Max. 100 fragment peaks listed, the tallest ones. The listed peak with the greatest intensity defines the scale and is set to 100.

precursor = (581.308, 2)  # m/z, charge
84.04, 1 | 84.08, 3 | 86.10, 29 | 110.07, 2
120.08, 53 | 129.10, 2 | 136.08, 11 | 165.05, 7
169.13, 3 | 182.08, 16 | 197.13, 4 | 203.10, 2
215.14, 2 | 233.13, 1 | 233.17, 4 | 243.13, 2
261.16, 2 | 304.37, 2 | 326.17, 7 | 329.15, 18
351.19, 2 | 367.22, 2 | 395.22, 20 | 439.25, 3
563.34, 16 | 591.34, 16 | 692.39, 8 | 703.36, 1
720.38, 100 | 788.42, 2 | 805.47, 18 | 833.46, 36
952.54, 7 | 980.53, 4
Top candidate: RTHPVEIFY, probability 0.99
Mods: none
Molecular formula: C55H80N14O14
Theoretical neutral mass: 1160.5978 Da
Explained intensity: 95%
Backbone bonds with an ion: 5 of 8
From protein: ATP-dependent RNA helicase DHX15 (DHX15, O43143)
Organism: Homo sapiens
Precursor neutral mass: 1160.601 Da
Order not shown by the fragments: R1-H3, P4-V5
Matched peaks:
- Imm-E-H2O, 84.04
- Imm-L/I, 86.10
- Imm-H, 110.07
- Imm-F, 120.08
- Imm-Y, 136.08
- internal PV-CO, 169.13
- y1, 182.08
- internal PV, 197.13
- internal EI-CO, 215.14
- internal IF-CO, 233.17
- internal EI, 243.13
- internal IF, 261.16
- internal PVE, 326.17
- y2, 329.15
- a3, 367.22
- b3, 395.22
- internal PVEI, 439.25
- a5, 563.34
- b5, 591.34
- a6, 692.39
- b6-NH3, 703.36
- b6, 720.38
- a7, 805.47
- b7, 833.46
- a8, 952.54
- b8, 980.53

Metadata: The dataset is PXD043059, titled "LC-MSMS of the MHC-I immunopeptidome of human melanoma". Species sampled: Homo sapiens. Conditions of this sample: extract: MHC class I immunoprecipitated peptides. Undigested sample; no protease applied. MS used: orbitrap.